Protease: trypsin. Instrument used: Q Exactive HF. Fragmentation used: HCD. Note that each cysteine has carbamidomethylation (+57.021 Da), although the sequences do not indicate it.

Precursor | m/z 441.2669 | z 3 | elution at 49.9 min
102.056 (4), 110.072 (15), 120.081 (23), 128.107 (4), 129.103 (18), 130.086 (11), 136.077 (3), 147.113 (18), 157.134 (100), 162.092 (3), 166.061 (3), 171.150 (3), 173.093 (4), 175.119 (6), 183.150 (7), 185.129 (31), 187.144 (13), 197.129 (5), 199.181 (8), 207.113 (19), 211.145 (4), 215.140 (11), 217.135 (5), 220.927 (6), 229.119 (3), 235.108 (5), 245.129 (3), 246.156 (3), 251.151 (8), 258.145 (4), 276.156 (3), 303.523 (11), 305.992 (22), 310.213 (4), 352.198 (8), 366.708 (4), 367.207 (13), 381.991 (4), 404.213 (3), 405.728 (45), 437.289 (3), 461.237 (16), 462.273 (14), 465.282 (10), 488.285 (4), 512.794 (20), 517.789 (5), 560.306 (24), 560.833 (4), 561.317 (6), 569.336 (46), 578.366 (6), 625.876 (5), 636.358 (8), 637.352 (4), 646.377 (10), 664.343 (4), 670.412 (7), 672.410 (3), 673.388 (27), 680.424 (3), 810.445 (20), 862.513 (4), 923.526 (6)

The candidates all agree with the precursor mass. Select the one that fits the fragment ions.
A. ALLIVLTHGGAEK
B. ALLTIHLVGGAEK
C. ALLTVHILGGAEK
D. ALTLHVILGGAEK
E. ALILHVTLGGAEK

Answer: B
b and y ions matched to peaks: 8 for A, 14 for B, 10 for C, 9 for D and 8 for E.

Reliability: 99%
Ions assigned: 102.06 imm(E); 110.07 imm(H); 129.10 y1-H2O; 130.09 y1-NH3; 147.11 y1; 157.13 a2; 185.13 b2; 187.14 int. LT-CO; 197.13 int. LT-H2O; 215.14 int. LT; 251.15 int. IH; 258.15 y2-H2O; 276.16 y2; 352.20 int. TIH; 404.21 y4; 405.73 y8++; 461.24 y5; 462.27 y9++; 465.28 int. LTIH; 512.79 y10++; 560.31 y6; 569.34 y11++; 625.88 y12++; 673.39 y7; 810.45 y8; 923.53 y9